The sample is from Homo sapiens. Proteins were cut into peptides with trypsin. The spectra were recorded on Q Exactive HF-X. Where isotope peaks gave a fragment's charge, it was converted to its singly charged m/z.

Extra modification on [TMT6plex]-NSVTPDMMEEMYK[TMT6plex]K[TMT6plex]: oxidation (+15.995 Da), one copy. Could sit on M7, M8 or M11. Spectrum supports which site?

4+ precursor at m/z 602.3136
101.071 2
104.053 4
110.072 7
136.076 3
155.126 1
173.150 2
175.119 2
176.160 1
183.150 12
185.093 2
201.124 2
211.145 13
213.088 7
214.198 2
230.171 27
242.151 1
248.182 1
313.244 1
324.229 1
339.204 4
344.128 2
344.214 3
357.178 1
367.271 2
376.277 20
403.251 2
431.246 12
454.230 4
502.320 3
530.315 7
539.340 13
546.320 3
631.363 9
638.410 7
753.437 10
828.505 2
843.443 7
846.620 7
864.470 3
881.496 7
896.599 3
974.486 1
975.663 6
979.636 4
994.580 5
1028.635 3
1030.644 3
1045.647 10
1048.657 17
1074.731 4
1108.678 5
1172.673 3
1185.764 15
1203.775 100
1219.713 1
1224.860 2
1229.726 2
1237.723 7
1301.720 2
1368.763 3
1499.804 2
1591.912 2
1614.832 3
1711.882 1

With the modification at M11, the peptide reads [TMT6plex]-NSVTPDMMEEM[Oxidation]YK[TMT6plex]K[TMT6plex]. Ion(s) y5 at 1172.673 and y6 at 1301.720: match for M11, no match for M8. What is seen for b7 at 974.486, y5 at 1172.673 and y6 at 1301.720 fits M11 and does not fit M7.

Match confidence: firm, 98%
Identified fragments: whole tag 230.171, y1 376.277, b2 431.246, b4 631.363, b6 843.443, y6-CH4SO 1237.723, b3 530.315, y5-CH4SO 1108.678, M immonium 104.053, y4-CH4SO 979.636, y7-CH4SO 1368.763, y3 896.599, b1 344.214, Y immonium 136.076, a3 502.320, y9-CH4SO 1614.832, y5 1172.673, y6 1301.720, y8-CH4SO 1499.804, y2^2+ 367.271, a2 403.251, y10-CH4SO 1711.882, b7 974.486